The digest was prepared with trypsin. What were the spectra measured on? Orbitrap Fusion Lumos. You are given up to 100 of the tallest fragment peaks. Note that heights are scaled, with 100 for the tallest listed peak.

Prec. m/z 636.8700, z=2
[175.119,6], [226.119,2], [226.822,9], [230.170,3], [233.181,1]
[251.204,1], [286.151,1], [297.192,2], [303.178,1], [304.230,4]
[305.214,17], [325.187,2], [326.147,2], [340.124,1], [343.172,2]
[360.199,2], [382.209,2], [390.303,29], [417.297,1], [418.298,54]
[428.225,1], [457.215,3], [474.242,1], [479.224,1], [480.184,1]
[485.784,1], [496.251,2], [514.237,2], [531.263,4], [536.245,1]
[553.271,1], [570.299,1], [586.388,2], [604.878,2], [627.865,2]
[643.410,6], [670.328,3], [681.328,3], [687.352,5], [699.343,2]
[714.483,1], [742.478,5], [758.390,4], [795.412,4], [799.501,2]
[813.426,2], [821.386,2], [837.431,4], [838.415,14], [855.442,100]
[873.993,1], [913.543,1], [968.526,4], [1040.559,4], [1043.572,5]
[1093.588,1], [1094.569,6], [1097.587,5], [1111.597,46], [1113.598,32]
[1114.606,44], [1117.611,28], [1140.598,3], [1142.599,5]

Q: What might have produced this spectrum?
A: (+304.21)-IPAGVGNGQR
Match confidence: very high
Other candidates: none in contention

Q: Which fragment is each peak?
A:
m/z 175.119: y1
m/z 303.178: y2
m/z 360.199: y3
m/z 474.242: y4
m/z 531.263: y5
m/z 687.352: y7
m/z 758.390: y8
m/z 855.442: y9
m/z 428.225: y9²⁺
m/z 418.298: b1
m/z 586.388: b3
m/z 643.410: b4
m/z 742.478: b5
m/z 799.501: b6
m/z 913.543: b7
m/z 286.151: y2-NH3
m/z 343.172: y3-NH3
m/z 457.215: y4-NH3
m/z 514.237: y5-NH3
m/z 670.328: y7-NH3
m/z 838.415: y9-NH3
m/z 390.303: a1
m/z 714.483: a5
m/z 627.865: precursor-H2O²⁺
m/z 226.119: int(PAG)
m/z 325.187: int(PAGV)
m/z 382.209: int(PAGVG)
m/z 496.251: int(PAGVGN)
m/z 305.214: cleaved tag

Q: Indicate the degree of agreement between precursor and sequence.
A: Against the calculated m/z of 636.8708, the error is -1.3 ppm.

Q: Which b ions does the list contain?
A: b1, b3, b4, b5, b6 and b7.